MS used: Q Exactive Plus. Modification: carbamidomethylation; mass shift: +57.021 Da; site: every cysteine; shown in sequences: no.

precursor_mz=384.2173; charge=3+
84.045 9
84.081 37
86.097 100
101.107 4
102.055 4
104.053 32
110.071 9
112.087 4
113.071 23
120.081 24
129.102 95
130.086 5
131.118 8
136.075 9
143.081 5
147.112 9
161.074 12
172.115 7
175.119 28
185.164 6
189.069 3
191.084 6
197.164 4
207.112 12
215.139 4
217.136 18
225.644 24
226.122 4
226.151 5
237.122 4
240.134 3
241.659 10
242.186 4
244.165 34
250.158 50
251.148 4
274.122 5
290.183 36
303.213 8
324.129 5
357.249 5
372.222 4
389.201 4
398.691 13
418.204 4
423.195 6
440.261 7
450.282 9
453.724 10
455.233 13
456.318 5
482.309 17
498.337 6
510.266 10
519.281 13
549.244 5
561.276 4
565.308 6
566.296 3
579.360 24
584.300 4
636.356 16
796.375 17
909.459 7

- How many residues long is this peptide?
  Length: 9 residues.

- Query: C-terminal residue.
  That is arginine (R).

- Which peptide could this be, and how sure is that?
  LKLCADFKR
Confidence in the match: firm
Not ruled out: none close

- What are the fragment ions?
  y1 at 175.119; y2 at 303.213; y3 at 450.282; y3++ at 225.644; y4 at 565.308; y6 at 796.375; y6++ at 398.691; y7 at 909.459; y7++ at 455.233; y8++ at 519.281; b2 at 242.186; K-NH3 immonium at 84.081; L/I immonium at 86.097; K immonium at 101.107; R-NH3 immonium at 112.087; F immonium at 120.081

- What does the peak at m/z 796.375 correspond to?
  m/z 796.375: y6, the last 6 residues (CADFKR), charge 1+.